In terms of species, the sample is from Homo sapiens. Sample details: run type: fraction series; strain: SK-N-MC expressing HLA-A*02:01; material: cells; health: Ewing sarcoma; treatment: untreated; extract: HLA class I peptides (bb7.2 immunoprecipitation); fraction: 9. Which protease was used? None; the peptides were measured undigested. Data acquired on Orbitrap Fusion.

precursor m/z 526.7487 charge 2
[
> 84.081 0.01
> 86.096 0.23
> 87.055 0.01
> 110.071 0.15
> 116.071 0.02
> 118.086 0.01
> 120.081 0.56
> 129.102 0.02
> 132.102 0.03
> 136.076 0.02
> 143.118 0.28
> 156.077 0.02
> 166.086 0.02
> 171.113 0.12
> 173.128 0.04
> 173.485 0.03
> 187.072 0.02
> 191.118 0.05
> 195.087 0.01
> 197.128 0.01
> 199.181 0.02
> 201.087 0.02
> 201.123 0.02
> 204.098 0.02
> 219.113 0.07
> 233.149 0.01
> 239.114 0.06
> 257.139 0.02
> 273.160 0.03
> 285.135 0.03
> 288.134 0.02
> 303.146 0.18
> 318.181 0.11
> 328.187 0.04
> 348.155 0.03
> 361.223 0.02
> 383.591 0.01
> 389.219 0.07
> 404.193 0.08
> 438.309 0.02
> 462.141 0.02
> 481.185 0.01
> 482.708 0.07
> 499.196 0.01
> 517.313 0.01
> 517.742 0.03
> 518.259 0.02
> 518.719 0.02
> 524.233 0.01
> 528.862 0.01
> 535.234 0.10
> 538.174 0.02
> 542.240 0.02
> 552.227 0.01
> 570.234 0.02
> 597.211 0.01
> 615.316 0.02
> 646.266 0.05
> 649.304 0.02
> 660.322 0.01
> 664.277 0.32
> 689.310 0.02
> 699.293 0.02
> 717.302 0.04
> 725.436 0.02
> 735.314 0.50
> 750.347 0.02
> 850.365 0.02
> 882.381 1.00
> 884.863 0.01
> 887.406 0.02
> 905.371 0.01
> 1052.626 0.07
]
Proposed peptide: GLFAEMTHF (confidence 0.99)
PTMs: none | Molecular formula: C49H69N11O13S | Bond coverage: 7 of 8 | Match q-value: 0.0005 | From protein: Rho guanine nucleotide exchange factor 2 (ARHGEF2, Q92974) | Protein positions: 613-621 | Organism: Homo sapiens | Residues the ladder does not order: G1-L2
Ion assignments: [(166.086, "y1 +F"), (303.146, "y2 +H"), (404.193, "y3 +T"), (535.234, "y4 +M"), (664.277, "y5 +E"), (735.314, "y6 +A"), (882.381, "y7 +F"), (171.113, "b2 +GL"), (318.181, "b3 +F"), (389.219, "b4 +A"), (518.259, "b5 +E"), (649.304, "b6 +M"), (750.347, "b7 +T"), (887.406, "b8 +H"), (285.135, "y2-H2O"), (646.266, "y5-H2O"), (717.302, "y6-H2O"), (143.118, "a2"), (361.223, "a4"), (517.742, "precursor-H2O²⁺"), (191.118, "FA-CO internal"), (201.087, "AE internal"), (219.113, "FA internal"), (239.114, "TH internal"), (348.155, "FAE internal"), (499.196, "EMTH internal"), (86.096, "immonium L/I"), (110.071, "immonium H"), (120.081, "immonium F")]